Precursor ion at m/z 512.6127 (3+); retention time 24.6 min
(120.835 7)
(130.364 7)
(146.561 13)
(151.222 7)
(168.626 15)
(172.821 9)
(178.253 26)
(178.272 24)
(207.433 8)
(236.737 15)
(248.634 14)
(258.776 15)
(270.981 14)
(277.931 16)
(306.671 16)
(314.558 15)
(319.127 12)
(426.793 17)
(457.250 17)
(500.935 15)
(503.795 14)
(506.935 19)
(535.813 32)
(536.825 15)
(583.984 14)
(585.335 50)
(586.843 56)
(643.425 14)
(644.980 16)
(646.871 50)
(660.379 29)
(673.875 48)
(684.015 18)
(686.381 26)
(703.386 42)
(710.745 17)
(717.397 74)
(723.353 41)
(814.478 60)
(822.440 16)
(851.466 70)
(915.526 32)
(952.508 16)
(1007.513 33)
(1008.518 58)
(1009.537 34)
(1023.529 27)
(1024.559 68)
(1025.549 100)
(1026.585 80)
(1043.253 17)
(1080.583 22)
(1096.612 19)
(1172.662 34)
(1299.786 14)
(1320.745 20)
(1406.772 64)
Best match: NEPVKTKTRTFNT
Probability: 0.99
Elemental formula: C66H110N20O22 | Mass error: +3.8 ppm | Matched intensity: 43% | Backbone bonds with an ion: 10 of 12 | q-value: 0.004 | Source protein: X-ray repair cross-complementing protein 6 (XRCC6, P12956) | Residues: 293-305 | Organism: Homo sapiens | Measured neutral mass: 1534.816 Da
Ion assignments:
(120.835 7) "n/a"
(130.364 7) "n/a"
(146.561 13) "n/a"
(151.222 7) "n/a"
(168.626 15) "n/a"
(172.821 9) "n/a"
(178.253 26) "n/a"
(178.272 24) "n/a"
(207.433 8) "n/a"
(236.737 15) "n/a"
(248.634 14) "n/a"
(258.776 15) "n/a"
(270.981 14) "n/a"
(277.931 16) "n/a"
(306.671 16) "n/a"
(314.558 15) "n/a"
(319.127 12) "n/a"
(426.793 17) "n/a"
(457.250 17) "n/a"
(500.935 15) "n/a"
(503.795 14) "n/a"
(506.935 19) "p-NH3³⁺"
(535.813 32) "n/a"
(536.825 15) "n/a"
(583.984 14) "n/a"
(585.335 50) "c5"
(586.843 56) "c10²⁺"
(643.425 14) "n/a"
(644.980 16) "n/a"
(646.871 50) "y11²⁺"
(660.379 29) "c11²⁺"
(673.875 48) "n/a"
(684.015 18) "n/a"
(686.381 26) "c6"
(703.386 42) "z12²⁺"
(710.745 17) "n/a"
(717.397 74) "c12²⁺"
(723.353 41) "z6"
(814.478 60) "c7"
(822.440 16) "n/a"
(851.466 70) "z7"
(915.526 32) "c8"
(952.508 16) "z8"
(1007.513 33) "n/a"
(1008.518 58) "n/a"
(1009.537 34) "n/a"
(1023.529 27) "n/a"
(1024.559 68) "n/a"
(1025.549 100) "n/a"
(1026.585 80) "n/a"
(1043.253 17) "n/a"
(1080.583 22) "z9"
(1096.612 19) "y9"
(1172.662 34) "c10"
(1299.786 14) "n/a"
(1320.745 20) "n/a"
(1406.772 64) "z12+H"

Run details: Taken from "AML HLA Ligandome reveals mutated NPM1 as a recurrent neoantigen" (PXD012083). Sampled organism(s): Homo sapiens. Sample details: clinical group: acute myeloid leukemia; extract: HLA-bound peptides (immunoprecipitation). No protease step here; the peptides were measured undigested. MS/MS fragmentation: EThcD.